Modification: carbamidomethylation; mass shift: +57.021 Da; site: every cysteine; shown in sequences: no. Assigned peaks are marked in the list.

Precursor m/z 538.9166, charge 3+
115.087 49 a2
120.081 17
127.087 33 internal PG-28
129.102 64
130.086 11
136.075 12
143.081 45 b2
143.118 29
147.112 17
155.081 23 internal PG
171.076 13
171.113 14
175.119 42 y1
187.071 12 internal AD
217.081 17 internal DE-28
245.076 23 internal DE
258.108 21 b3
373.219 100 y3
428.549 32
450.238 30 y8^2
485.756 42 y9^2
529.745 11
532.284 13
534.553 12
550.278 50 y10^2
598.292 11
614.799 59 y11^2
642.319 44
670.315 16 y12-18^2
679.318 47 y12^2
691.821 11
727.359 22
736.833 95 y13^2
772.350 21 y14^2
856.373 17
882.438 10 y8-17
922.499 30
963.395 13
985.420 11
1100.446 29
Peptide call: AADEEEAPGTRDPTR 99%
Chemical formula: C64H103N21O28; Monoisotopic mass: 1613.7281 Da; Intensity explained: 63%; Protein match: Exosome complex component MTR3 (EXOSC6, Q5RKV6); Taxon: Homo sapiens; Residues the ladder does not order: P8-D12, P13-T14

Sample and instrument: Sample species: Homo sapiens. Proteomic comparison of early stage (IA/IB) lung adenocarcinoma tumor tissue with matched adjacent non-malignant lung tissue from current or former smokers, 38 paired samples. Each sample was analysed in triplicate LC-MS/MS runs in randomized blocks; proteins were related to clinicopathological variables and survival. Conditions of this sample: material: lung tissue; clinical group: adjacent non-malignant lung tissue; method: nanoLC-MS/MS, Q Exactive Plus, data-dependent, label-free. These are HCD spectra.